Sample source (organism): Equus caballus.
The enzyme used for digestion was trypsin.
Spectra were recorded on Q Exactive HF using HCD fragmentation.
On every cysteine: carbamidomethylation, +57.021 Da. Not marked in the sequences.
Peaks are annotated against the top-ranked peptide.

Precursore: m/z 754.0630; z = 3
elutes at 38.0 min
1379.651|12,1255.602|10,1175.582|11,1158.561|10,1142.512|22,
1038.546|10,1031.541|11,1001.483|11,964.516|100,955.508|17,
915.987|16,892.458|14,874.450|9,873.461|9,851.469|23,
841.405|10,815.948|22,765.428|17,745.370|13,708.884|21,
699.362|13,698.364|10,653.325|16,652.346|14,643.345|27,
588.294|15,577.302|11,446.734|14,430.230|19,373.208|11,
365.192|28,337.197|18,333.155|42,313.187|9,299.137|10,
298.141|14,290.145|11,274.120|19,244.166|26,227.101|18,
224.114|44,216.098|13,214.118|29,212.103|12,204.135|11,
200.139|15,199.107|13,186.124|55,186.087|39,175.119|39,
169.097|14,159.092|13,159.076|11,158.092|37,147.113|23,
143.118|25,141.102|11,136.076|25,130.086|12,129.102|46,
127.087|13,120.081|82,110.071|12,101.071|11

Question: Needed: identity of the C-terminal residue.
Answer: R = arginine.

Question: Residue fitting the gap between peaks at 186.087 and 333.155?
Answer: Observed 147.068, residue mass 147.068, matched to phenylalanine (F).

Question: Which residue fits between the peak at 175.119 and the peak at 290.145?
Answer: With a residue mass of 115.027, aspartate (D) matches the gap of 115.026.

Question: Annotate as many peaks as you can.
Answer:
- y1, 175.119
- y2, 290.145
- y7, 892.458
- y7^2, 446.734
- y10, 1175.582
- y10^2, 588.294
- y11^2, 652.346
- y12^2, 708.884
- y13^2, 765.428
- y14^2, 815.948
- y15^2, 851.469
- y16^2, 915.987
- y17^2, 964.516
- y17^3, 643.345
- b2, 186.087
- b3, 333.155
- y7-H2O, 874.450
- y10-NH3, 1158.561
- y17-H2O^2, 955.508
- a2, 158.092
- internal PA-CO, 141.102
- internal PA, 169.097
- internal PE-CO, 199.107
- internal PE, 227.101
- internal PEA, 298.141
- imm F, 120.081

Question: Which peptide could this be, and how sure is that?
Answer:
#1 NAFPEATIIKPADIFGREDR - 99%